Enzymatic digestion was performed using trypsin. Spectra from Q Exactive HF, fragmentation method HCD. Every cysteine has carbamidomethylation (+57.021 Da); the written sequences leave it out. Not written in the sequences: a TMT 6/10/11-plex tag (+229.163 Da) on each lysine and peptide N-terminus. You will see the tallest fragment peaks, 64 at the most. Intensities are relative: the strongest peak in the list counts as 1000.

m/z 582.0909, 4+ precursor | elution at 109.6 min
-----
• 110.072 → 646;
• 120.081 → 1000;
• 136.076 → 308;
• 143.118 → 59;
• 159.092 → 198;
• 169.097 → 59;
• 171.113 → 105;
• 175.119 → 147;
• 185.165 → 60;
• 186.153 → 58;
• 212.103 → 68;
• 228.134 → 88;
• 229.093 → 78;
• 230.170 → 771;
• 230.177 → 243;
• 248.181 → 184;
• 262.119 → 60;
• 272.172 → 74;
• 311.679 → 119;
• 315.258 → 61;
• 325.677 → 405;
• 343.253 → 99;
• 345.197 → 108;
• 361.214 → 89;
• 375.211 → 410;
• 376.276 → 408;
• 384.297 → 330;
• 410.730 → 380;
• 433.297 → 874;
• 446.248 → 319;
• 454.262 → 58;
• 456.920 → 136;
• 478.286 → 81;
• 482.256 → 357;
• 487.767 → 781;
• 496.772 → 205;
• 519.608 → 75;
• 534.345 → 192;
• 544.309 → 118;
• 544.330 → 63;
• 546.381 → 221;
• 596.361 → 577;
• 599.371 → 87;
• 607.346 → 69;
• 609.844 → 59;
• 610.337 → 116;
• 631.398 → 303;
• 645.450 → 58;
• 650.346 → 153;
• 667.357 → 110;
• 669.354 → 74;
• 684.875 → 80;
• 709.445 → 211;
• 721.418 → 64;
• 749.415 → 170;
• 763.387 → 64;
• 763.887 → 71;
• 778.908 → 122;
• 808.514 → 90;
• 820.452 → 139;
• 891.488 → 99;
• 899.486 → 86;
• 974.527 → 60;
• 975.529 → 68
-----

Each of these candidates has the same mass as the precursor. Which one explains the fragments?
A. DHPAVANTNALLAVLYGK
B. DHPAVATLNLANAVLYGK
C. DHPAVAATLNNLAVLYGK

Candidate C. Matching b and y ions: 15 for A, 14 for B and 19 for C.

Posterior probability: 0.99
Assigned peaks: immonium H (110.07) | immonium Y (136.08) | int AV-CO (143.12) | int PA (169.10) | int AV (171.11) | int LN (228.13) | int NN (229.09) | intact tag (230.17) | b4++ (325.68) | b1 (345.20) | b5++ (375.21) | y1 (376.28) | b6++ (410.73) | y2 (433.30) | b7++ (446.25) | a2 (454.26) | b2 (482.26) | b8-H2O++ (487.77) | b8++ (496.77) | b9-H2O++ (544.31) | y3 (596.36) | b10++ (610.34) | b4 (650.35) | b11++ (667.36) | y4 (709.45) | a5 (721.42) | b5 (749.42) | y5 (808.51) | b6 (820.45) | b7 (891.49) | b8-H2O (974.53) | b17++ (975.53)